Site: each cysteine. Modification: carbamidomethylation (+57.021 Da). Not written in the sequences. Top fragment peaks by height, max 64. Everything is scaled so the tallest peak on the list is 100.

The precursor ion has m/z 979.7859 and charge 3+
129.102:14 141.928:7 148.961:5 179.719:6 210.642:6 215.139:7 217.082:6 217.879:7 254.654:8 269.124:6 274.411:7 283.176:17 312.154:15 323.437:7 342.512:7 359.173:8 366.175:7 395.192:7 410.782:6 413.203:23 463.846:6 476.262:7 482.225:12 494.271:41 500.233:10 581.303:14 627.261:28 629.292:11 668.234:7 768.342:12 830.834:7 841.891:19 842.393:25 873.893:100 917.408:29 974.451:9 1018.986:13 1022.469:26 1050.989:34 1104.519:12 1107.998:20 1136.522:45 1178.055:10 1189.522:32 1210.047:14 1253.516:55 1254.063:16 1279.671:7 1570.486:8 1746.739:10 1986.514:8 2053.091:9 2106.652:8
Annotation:
mz,ion
215.14,LT internal
217.08,b2
269.12,NGP internal
283.18,PGK internal
312.15,b3-H2O
366.18,PGGPG internal
413.20,b4-H2O
494.27,PGGPGK internal
500.23,b5-H2O
627.26,y15^2+
768.34,y18^2+
841.89,y21-CH4SO^2+
842.39,y21-CH4SO^2+ isotope
873.89,y21^2+
917.41,y22^2+
1018.99,y25-CH4SO^2+
1022.47,y24^2+
1050.99,y25^2+
1104.52,y27-CH4SO^2+
1108.00,y26^2+
1136.52,y27^2+
1178.06,y28-CH4SO^2+
1189.52,y15-CH4SO
1210.05,y28^2+
1253.52,y15
Candidates:
1. ESLTSFGNGPLSPGGPGKPGGGGGGSGSSSM[+15.9949]SR picked at isotope +1 (0.65)
2. ESLTSFGNGPLSPGGPGKP[+15.9949]GGGGGGSGSSSMSR picked at isotope +1 (0.25)
These differ only in where the modification sits.
Observed mass: 2936.336 Da (M+1 peak)

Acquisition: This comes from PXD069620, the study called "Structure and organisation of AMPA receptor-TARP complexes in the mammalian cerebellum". Taxonomy: Sus scrofa domesticus. Synaptosomes were solubilised in digitonin or LMNG, with optional anti-GluA2 pre-depletion, then GluA4 complexes were purified by nanobody. Eluates were reduced, alkylated and trypsin-digested, then desalted on stage tips. Nano-LC C18 Q Exactive Plus DDA top15; MaxQuant LFQ/iBAQ. Sample details: material: cerebellar synaptosome AMPA receptor complexes; treatment: GluA4 nanobody (Nb74) pull-down. Enzyme: trypsin. Tandem mass spectra were obtained on Q Exactive Plus by means of HCD fragmentation.